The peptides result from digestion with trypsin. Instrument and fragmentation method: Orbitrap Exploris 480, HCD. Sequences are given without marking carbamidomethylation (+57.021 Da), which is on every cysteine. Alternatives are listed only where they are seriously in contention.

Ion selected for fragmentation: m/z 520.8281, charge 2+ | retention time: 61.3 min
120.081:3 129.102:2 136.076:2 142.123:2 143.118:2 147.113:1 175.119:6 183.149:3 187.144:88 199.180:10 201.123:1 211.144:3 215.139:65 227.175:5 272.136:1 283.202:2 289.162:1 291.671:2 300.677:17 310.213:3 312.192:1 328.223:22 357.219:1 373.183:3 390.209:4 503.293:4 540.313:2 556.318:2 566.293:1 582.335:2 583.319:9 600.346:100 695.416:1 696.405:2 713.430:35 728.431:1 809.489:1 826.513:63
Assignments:
175.119: y1 +R
289.162: y2 +N
390.209: y3 +T
503.293: y4 +L
600.346: y5 +P
300.677: y5 2+
713.430: y6 +L
357.219: y6 2+
826.513: y7 +I
215.139: b2 +TI
328.223: b3 +I
272.136: y2-NH3
373.183: y3-NH3
582.335: y5-H2O
583.319: y5-NH3
291.671: y5-H2O 2+
695.416: y6-H2O
696.405: y6-NH3
809.489: y7-NH3
310.213: b3-H2O
187.144: a2
183.149: int(LP-CO)
199.180: int(II-CO)
211.144: int(LP)
227.175: int(II)
312.192: int(PLT)
Proposed sequence: TIILPLTNR
P(correct): 99%
Close rivals: none found
Molecular formula: C47H85N13O13 | Mass error: +2.6 ppm | Backbone bonds with an ion: 7 of 8 | Neutral mass: 1039.642 Da